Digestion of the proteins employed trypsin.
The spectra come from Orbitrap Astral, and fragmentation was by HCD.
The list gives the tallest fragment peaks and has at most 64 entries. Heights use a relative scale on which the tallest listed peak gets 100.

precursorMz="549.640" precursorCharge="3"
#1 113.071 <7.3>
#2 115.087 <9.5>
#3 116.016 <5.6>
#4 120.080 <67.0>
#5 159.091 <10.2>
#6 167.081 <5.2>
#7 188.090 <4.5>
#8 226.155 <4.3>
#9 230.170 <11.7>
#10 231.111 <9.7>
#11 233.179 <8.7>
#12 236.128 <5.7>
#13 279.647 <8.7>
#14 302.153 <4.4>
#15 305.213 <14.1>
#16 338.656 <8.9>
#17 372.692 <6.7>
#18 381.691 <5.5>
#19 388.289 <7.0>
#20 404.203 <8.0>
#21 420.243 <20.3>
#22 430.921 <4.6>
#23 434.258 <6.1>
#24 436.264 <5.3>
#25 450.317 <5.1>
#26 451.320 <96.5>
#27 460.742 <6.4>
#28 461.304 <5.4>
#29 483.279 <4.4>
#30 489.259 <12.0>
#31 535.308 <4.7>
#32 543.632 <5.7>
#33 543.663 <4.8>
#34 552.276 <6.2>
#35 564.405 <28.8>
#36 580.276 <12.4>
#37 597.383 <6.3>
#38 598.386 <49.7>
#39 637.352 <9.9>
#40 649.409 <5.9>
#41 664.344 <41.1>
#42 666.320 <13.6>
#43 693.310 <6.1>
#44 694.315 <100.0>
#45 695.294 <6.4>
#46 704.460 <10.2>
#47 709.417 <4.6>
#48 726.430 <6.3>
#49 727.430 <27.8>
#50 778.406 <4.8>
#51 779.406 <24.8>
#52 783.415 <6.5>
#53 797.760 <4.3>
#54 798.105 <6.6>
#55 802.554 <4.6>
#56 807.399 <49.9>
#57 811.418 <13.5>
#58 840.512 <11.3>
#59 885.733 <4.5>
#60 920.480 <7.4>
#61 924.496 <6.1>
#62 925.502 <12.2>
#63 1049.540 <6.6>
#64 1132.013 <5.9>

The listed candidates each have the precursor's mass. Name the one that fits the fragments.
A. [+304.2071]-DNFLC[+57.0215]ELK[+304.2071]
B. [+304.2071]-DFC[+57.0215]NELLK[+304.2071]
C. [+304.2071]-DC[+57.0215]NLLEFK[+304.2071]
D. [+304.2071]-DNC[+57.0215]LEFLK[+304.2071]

Answer: C
The number of matched b and y ions is 3 for A, 3 for B, 10 for C and 6 for D.

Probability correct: 0.99
Labelled peaks: {"120.080": "Imm-F", "305.213": "intact tag", "420.243": "b1", "451.320": "y1", "543.632": "parent-H2O+++", "552.276": "a2", "580.276": "b2", "598.386": "y2", "666.320": "a3", "694.315": "b3", "709.417": "y3-H2O", "727.430": "y3", "779.406": "a4", "807.399": "b4", "840.512": "y4", "920.480": "b5", "1049.540": "b6"}